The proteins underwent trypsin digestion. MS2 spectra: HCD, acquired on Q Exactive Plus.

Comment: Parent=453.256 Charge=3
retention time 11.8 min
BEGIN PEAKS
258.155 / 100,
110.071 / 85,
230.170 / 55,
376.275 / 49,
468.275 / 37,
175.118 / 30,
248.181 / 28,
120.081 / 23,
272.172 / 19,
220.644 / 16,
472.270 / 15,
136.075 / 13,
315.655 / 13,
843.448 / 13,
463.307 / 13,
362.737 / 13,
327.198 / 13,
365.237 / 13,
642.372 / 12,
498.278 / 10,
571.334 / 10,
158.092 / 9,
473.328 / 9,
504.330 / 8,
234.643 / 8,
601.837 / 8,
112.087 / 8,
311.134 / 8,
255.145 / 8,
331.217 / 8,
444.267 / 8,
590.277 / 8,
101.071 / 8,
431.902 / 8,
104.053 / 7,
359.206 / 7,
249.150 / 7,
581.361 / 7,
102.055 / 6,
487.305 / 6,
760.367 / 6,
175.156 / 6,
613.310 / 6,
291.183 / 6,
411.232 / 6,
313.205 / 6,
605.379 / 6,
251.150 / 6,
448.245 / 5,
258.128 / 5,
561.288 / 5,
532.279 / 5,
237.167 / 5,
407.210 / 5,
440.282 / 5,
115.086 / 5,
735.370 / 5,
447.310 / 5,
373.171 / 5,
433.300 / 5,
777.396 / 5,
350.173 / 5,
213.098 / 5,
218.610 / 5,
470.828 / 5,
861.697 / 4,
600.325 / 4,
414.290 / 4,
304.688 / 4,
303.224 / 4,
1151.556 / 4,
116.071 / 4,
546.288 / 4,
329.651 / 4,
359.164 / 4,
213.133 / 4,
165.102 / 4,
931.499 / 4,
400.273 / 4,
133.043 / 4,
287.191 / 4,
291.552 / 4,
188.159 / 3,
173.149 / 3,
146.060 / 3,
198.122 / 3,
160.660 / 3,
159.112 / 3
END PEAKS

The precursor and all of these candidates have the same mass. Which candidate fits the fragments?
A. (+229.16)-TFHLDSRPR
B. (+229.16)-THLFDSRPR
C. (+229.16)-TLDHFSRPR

Answer: B

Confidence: 0.98
Peak assignments: immonium H = 110.071; immonium R-NH3 = 112.087; immonium F = 120.081; y1-NH3 = 158.092; y1 = 175.118; whole tag = 230.170; b2 2+ = 234.643; y4-H2O 2+ = 249.150; internal-HL = 251.150; y2-NH3 = 255.145; y4 2+ = 258.155; y2 = 272.172; b3 2+ = 291.183; a1 = 303.224; b1 = 331.217; internal-DSR = 359.164; a2 = 440.282; b2 = 468.275; y4-NH3 = 498.278; b3 = 581.361; y5-NH3 = 613.310; y6-NH3 = 760.367; y6 = 777.396; b5 = 843.448